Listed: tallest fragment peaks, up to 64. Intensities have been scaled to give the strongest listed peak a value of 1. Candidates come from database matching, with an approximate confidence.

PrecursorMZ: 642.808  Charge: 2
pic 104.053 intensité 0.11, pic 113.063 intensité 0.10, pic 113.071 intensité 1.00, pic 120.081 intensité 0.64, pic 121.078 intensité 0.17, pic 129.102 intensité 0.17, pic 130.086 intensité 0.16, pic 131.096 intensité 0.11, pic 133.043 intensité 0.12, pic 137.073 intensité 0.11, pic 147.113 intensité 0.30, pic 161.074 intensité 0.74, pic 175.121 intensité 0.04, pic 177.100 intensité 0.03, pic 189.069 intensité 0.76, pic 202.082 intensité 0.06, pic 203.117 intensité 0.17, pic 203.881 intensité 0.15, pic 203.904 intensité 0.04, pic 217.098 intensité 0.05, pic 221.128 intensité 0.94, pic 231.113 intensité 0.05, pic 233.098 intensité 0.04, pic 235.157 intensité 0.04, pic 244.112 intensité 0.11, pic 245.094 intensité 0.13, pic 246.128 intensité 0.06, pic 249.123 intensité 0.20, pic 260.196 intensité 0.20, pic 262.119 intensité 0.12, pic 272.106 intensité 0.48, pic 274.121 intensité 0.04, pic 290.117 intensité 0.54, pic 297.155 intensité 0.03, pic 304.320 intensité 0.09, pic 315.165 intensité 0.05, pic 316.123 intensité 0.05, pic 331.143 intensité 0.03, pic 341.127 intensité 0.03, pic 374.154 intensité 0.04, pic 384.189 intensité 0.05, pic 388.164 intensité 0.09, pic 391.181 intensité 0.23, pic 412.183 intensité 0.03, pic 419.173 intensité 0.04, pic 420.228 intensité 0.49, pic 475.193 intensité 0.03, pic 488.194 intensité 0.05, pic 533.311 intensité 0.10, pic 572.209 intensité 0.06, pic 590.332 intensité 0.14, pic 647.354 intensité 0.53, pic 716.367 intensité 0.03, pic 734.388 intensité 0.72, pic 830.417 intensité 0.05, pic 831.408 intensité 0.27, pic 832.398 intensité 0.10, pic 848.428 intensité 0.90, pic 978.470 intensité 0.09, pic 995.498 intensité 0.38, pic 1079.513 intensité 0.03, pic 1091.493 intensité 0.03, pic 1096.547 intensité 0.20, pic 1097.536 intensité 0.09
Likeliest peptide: GMTFNSGGLC[Carbamidomethyl]LK
Confidence: 99%
Competing matches: none found
Molecular formula: C54H89N15O17S2; Calculated mass: 1283.6002 Da; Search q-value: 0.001; Observed mass: 1283.601 Da; Residues the ladder does not order: G1-M2
Ion assignments:
| m/z | ion |
|---|---|
| 104.053 | imm M |
| 120.081 | imm F |
| 129.102 | y1-H2O |
| 130.086 | y1-NH3 |
| 133.043 | imm C(cam) |
| 147.113 | y1 |
| 161.074 | a2 |
| 189.069 | b2 |
| 202.082 | internal NS |
| 221.128 | internal TF-CO |
| 231.113 | internal TF-H2O |
| 246.128 | internal LC[Carbamidomethyl]-CO |
| 249.123 | internal TF |
| 260.196 | y2 |
| 262.119 | a3 |
| 272.106 | b3-H2O |
| 274.121 | internal LC[Carbamidomethyl] |
| 290.117 | b3 |
| 315.165 | internal SGGL |
| 316.123 | internal NSGG |
| 331.143 | internal GLC[Carbamidomethyl] |
| 388.164 | internal GGLC[Carbamidomethyl] |
| 419.173 | b4-H2O |
| 420.228 | y3 |
| 533.311 | y4 |
| 590.332 | y5 |
| 647.354 | y6 |
| 734.388 | y7 |
| 830.417 | y8-H2O |
| 831.408 | y8-NH3 |
| 848.428 | y8 |
| 978.470 | y9-NH3 |
| 995.498 | y9 |
| 1079.513 | y10-NH3 |
| 1096.547 | y10 |

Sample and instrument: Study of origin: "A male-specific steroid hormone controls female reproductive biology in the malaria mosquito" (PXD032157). Biological source: Anopheles gambiae str. PEST. The digest was prepared with trypsin. The instrument in this experiment was Q Exactive HF; ions were fragmented by HCD.